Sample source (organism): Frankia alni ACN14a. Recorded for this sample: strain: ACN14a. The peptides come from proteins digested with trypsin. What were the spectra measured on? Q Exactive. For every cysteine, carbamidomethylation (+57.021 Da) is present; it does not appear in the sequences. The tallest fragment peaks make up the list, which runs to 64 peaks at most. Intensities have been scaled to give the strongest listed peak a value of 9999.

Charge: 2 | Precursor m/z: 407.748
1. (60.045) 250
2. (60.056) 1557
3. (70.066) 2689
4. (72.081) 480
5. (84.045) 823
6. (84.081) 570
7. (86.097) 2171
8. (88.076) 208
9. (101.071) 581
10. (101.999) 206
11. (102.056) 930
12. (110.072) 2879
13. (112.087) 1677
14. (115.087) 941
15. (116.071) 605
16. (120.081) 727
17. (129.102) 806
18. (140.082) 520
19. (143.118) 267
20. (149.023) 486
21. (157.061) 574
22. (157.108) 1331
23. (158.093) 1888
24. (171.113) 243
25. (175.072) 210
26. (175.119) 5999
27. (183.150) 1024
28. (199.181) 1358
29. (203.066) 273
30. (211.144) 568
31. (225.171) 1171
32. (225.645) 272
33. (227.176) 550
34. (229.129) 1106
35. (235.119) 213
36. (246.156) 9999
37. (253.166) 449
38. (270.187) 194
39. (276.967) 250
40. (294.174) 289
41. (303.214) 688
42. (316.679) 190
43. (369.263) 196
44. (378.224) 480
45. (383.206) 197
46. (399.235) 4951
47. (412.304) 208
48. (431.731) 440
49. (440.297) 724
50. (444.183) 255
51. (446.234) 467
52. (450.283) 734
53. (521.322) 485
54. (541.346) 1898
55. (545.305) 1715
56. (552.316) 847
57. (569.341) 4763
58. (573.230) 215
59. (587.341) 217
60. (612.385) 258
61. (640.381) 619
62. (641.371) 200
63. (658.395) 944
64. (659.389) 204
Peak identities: 175.119: y1; 246.156: y2; 446.234: y4; 545.305: y5; 658.395: y6; 270.187: b2; 369.263: b3; 440.297: b4; 569.341: b5; 640.381: b6; 157.108: y1-H2O; 158.093: y1-NH3; 229.129: y2-NH3; 641.371: y6-NH3; 253.166: b2-NH3; 552.316: b5-NH3; 412.304: a4; 541.346: a5; 612.385: a6; 399.235: prec-NH3²⁺; 143.118: int VA-CO; 171.113: int VA; 72.081: imm V; 84.045: imm E-H2O; 86.097: imm L/I; 102.056: imm E; 112.087: imm R-NH3
First choice: RIVAEAR, probability 0.99
Modifications: none | Molecular formula: C34H63N13O10 | Matched intensity: 66% | Backbone bonds with an ion: 6 of 6 | From protein: Enolase-phosphatase E1 (mtnC, Q0RQV6) | Species: Frankia alni | Neutral mass: 813.481 Da | Order not shown by the fragments: none
Likely co-fragmented peptide: GDRDEQAFKR [z=3] - 303.214: y2; 444.183: b4; 450.283: y3; 521.322: y4; 573.230: b5